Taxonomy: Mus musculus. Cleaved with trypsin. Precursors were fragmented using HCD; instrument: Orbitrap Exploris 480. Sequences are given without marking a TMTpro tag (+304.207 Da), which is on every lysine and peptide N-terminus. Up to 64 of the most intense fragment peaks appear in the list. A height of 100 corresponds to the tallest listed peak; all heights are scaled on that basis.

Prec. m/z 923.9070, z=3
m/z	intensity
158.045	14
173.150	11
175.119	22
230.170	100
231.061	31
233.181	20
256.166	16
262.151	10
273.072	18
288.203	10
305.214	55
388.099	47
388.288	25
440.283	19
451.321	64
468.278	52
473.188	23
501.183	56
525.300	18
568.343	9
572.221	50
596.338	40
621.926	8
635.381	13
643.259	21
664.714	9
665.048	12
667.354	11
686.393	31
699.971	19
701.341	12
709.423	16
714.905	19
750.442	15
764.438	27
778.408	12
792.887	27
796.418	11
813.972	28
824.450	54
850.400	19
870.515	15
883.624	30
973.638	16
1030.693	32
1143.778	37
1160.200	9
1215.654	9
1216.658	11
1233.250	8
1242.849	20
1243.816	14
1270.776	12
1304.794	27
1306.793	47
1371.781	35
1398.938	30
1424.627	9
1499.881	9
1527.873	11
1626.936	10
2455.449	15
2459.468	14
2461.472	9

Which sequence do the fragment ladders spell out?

The precursor sits at m/z 923.9070 with charge 3+, so the neutral mass is 2768.699 Da.

y fragments, read from the C-terminus, starting with one water and one proton (19.018):
y1 451.321: +432.303 = K(+304.21)
y2 883.624: +432.303 = K(+304.21)
y3 1030.693: +147.069 = F
y4 1143.778: +113.085 = L/I
y5 1242.849: +99.071 = V
y ion 1398.938: +156.089 = a gap that may be R, or G + V (this step gives no order)
What remains between the final y ion and the whole peptide (MH+)? 1370.77 = a gap (residues unknown)

b series, read from the N-terminus, starting from a proton (1.007):
b1 468.278: +467.271 = Y with the terminal +304.21
b2 596.338: +128.060 = Q
b3 709.423: +113.085 = L/I
b4 824.450: +115.027 = D
b6 1371.781: +547.331 = a gap that may be D + K(+304.21) (this step gives no order)
b ion 1527.873: +156.092 = a gap that may be R, or G + V (this step gives no order)
b ion 1626.936: +99.063 = V

Putting the steps together: YQLD{547.331}{156.092}VLFKK. This is not a full sequence. L stands for leucine or isoleucine, which have the same mass.

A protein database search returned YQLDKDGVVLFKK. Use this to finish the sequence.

K[TMTpro]D accounts for the 547.331 gap (calc. 547.329).
GV accounts for the 156.092 gap (calc. 156.090).
The whole peptide comes to 2768.695 Da, against 2768.699 measured.

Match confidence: confident
Ion assignments:
* 451.321 = y1
* 883.624 = y2
* 1030.693 = y3
* 1143.778 = y4
* 1242.849 = y5
* 621.926 = y5^2
* 1398.938 = y7
* 699.971 = y7^2
* 973.638 = y9^2
* 468.278 = b1
* 596.338 = b2
* 709.423 = b3
* 824.450 = b4
* 1371.781 = b6
* 686.393 = b6^2
* 714.905 = b7^2
* 1527.873 = b8
* 764.438 = b8^2
* 1626.936 = b9
* 813.972 = b9^2
* 870.515 = b10^2
* 1160.200 = b12^2
* 440.283 = a1
* 568.343 = a2
* 1499.881 = a8
* 256.166 = internal GVV
* 305.214 = tag ion